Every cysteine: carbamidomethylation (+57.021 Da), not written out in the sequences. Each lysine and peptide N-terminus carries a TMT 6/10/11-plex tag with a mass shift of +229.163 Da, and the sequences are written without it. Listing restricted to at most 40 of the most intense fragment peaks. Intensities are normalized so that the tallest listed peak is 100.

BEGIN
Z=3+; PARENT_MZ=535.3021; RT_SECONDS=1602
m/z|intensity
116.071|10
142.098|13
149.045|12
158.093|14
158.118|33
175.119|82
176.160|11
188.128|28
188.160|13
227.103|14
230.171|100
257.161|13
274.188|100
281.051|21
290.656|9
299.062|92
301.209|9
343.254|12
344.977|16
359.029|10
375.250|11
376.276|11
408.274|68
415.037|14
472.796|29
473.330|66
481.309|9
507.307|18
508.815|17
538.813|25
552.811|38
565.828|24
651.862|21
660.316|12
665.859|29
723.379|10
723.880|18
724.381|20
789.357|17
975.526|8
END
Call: LKDECPEVR
Conf.: 99%
Precursor mass error: +2.5 ppm; Explained intensity: 48%; Backbone bonds with an ion: 6 of 8; Observed mass: 1602.884 Da; Cleavage: one end was not made by the enzyme; Stretches of unproven order: K2-D3, P6-E7
Interpreted peaks: y1 +R 175.12 | y2 +V 274.19 | y5 +CPE 660.32 | y6 +E 789.36 | b1 +L 343.25 | b3^2 +KD 408.27 | b4^2 +E 472.80 | b5^2 +C 552.81 | b7^2 +PE 665.86 | y1-NH3 158.09 | y2-NH3 257.16 | whole tag 230.17

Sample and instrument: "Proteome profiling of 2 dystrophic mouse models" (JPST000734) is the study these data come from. Source organism: Mus musculus. Digest: trypsin. The spectra come from Q Exactive, and fragmentation was by HCD.